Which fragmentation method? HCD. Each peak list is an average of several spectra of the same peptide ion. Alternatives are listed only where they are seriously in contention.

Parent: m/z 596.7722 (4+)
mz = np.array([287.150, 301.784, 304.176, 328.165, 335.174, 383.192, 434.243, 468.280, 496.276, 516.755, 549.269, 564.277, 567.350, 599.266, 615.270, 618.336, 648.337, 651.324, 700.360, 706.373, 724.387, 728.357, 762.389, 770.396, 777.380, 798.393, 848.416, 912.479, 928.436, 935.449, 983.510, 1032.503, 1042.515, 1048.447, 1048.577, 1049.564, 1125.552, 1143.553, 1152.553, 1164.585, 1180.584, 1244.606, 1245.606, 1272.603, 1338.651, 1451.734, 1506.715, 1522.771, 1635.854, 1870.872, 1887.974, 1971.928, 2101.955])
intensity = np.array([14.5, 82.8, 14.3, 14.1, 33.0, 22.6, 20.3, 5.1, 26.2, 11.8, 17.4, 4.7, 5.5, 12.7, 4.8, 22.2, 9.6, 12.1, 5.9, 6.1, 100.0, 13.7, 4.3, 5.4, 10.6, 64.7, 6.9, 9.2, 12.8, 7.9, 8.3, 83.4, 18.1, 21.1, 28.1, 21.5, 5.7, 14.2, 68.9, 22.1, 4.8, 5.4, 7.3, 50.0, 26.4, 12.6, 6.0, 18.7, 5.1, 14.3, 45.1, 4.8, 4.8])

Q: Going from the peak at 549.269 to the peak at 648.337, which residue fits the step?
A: The difference is 99.068, which corresponds to valine (V), residue mass 99.068.

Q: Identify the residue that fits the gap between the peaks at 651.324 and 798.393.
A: The spacing of 147.069 matches phenylalanine (F), whose residue mass is 147.068.

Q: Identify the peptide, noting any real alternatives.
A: FRPSYFPFT[Phospho]EPSAEVDVMGK (0.85); FRPSYFPFTEPS[Phospho]AEVDVMGK (0.15)

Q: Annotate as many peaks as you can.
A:
mz,ion
287.150,b2-NH3
304.176,b2
335.174,y3
434.243,y4
516.755,y10^2+
549.269,y5
599.266,PSAEVD internal
648.337,y6
651.324,b5
770.396,a6
777.380,y7
798.393,b6
848.416,y8
935.449,y9
1032.503,y10
1042.515,b8
1125.552,b9-H3PO4

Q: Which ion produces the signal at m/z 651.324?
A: For m/z 651.324, the assignment is b5: the first 5 residues (FRPSY), charge 1+.

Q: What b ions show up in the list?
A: b2, b5, b6 and b8.